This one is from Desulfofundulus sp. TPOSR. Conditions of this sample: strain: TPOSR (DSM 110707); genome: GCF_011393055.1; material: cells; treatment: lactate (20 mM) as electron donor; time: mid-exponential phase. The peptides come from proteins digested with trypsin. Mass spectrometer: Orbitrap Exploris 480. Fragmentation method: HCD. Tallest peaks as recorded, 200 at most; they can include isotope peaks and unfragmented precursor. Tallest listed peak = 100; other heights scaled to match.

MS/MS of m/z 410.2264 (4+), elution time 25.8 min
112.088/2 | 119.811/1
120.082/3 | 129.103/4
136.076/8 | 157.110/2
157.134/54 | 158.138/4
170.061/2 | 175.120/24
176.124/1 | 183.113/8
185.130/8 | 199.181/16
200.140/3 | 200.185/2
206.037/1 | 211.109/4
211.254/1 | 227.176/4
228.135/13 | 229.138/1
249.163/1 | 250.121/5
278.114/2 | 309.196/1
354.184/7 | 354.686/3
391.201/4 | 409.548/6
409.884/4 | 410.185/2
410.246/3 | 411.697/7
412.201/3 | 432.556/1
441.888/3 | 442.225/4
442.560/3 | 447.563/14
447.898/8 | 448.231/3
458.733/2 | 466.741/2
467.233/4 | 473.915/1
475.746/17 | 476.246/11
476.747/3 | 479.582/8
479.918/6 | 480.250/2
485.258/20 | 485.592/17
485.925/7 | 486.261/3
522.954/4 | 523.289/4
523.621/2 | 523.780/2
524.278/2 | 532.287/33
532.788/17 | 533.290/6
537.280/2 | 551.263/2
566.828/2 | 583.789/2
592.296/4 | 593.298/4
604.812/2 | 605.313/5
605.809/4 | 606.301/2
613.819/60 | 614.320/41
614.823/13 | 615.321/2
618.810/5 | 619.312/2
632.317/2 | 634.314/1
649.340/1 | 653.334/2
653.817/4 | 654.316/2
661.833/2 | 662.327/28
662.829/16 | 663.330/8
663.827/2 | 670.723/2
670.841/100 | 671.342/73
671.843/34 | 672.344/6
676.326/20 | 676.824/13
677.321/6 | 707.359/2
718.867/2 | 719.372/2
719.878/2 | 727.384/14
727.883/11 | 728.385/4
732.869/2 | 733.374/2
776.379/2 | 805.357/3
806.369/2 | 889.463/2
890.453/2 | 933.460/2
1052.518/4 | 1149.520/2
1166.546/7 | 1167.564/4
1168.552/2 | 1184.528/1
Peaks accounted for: y1 +R at 175.120; y4 +NFD at 551.263; y5 +R at 707.359; y5^2 at 354.184; y7^2 +KD at 475.746; y8^2 +L at 532.287; y9^2 +Y at 613.819; y10^2 +N at 670.841; y10^3 at 447.563; y11^2 +L at 727.384; y11^3 at 485.258; y12^3 +L at 522.954; b2 +AL at 185.130; y1-H2O at 157.110; y6-NH3 at 805.357; y7-NH3 at 933.460; y7-H2O^2 at 466.741; y7-NH3^2 at 467.233; y8-NH3^2 at 523.780; y9-H2O^2 at 604.812; y9-NH3^2 at 605.313; y10-H2O^2 at 661.833; y10-NH3^2 at 662.327; y11-NH3^2 at 718.867; a2 at 157.134; internal LL-CO at 199.181; internal LN-CO at 200.140; internal LL at 227.176; internal LN at 228.135; internal NY-CO at 250.121; internal NY at 278.114; internal LNY at 391.201; Imm-R-NH3 at 112.088; Imm-F at 120.082; Imm-Y at 136.076; a2 M+1 at 158.138; y1 M+1 at 176.124; internal LL-CO M+1 at 200.185; internal LN M+1 at 229.138; y5^2 M+1 at 354.686; y10^3 M+1 at 447.898; y10^3 M+2 at 448.231; y7^2 M+1 at 476.246; y7^2 M+2 at 476.747; y11^3 M+1 at 485.592; y11^3 M+2 at 485.925; y11^3 M+3 at 486.261; y12^3 M+1 at 523.289; y12^3 M+2 at 523.621; y8^2 M+1 at 532.788; y8^2 M+2 at 533.290; y9-NH3^2 M+1 at 605.809; y9^2 M+1 at 614.320; y9^2 M+2 at 614.823; y9^2 M+3 at 615.321; y10-NH3^2 M+1 at 662.829; y10-NH3^2 M+2 at 663.330; y10-NH3^2 M+3 at 663.827; y10^2 M+1 at 671.342; y10^2 M+2 at 671.843; y10^2 M+3 at 672.344; y11-NH3^2 M+1 at 719.372; y11-NH3^2 M+2 at 719.878; y11^2 M+1 at 727.883; y11^2 M+2 at 728.385
Call: ALLNYLKDRNFDR (high, 99%)
Chemical formula: C73H116N22O21
Error: +4.8 ppm
Explained intensity: 81%
Bonds covered: 9 of 12
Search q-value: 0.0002
From protein: Small ribosomal subunit protein uS15 (rpsO, A0A1M6B5L7)
Order not fixed by the main ion series: K7-D8, N10-D12